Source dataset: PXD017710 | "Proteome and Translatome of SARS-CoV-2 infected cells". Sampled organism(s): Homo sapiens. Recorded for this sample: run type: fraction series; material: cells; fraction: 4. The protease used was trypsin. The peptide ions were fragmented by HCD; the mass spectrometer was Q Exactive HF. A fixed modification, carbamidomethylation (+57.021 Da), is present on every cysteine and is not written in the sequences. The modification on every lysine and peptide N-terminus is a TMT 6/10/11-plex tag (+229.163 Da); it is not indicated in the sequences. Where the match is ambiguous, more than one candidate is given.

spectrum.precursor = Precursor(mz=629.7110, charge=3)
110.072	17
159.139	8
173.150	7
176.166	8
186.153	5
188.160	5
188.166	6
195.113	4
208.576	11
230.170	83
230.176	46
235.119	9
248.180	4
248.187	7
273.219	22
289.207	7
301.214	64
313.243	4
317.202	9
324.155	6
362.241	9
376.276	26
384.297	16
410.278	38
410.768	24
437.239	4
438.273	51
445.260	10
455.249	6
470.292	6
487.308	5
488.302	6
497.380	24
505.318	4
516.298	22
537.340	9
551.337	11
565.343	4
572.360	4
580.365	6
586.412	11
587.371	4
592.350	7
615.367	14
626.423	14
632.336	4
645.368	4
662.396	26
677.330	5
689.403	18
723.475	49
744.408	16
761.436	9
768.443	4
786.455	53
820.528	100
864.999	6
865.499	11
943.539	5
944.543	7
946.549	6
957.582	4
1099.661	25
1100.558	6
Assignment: SQAVEKPPSEK, probability 99%
Modified residues: only the fixed ones
Chemical formula: C75[13C]12H146N17[15N]3O25
Calculated monoisotopic mass: 1886.1082 Da
Precursor error: +1.6 ppm
Explained intensity: 30%
Bonds covered: 10 of 10
Measured neutral mass: 1886.111 Da
Residues the ladder does not order: none
Fragment assignments: 230.17 -> tag ion | 289.21 -> a1 | 317.20 -> b1 | 376.28 -> y1 | 445.26 -> b2 | 487.31 -> y2-H2O | 488.30 -> a3 | 505.32 -> y2 | 516.30 -> b3 | 551.34 -> b6^2 | 572.36 -> y6^2 | 587.37 -> a4 | 592.35 -> y3 | 615.37 -> b4 | 689.40 -> y4 | 744.41 -> b5 | 768.44 -> y5-H2O | 786.46 -> y5